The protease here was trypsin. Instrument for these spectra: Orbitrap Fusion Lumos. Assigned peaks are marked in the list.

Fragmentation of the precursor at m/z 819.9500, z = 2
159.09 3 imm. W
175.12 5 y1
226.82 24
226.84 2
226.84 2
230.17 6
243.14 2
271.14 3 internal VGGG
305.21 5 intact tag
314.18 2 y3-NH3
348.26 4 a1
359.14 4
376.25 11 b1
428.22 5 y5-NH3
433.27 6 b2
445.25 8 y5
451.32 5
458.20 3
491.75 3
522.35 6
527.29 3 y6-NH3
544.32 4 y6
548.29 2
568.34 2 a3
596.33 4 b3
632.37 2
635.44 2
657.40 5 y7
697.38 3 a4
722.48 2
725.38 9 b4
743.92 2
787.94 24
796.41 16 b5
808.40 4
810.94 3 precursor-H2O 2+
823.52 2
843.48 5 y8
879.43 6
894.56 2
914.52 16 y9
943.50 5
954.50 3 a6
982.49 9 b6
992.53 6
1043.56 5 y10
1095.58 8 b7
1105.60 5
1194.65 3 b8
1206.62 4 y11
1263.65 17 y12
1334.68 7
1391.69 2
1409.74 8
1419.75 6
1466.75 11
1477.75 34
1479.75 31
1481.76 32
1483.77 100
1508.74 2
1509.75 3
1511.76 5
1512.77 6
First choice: [TMTpro]-AGYEAWLVGGGVR [confident, 99%]
Modified residues: a TMTpro tag on the N-terminus; Theoretical neutral mass: 1637.8850 Da; Bonds covered: 9 of 12; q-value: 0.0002
Probable co-eluting peptide: [TMTpro]-GESTEALLPNM[Oxidation]VATSLAK[TMTpro], 3+, precursor 819.46. Ions: y1 451.32, y2 522.35, y3 635.44, y4 722.48, b5 808.40, y5 823.52, b6 879.43, y6 894.56, b7 992.53, b8 1105.60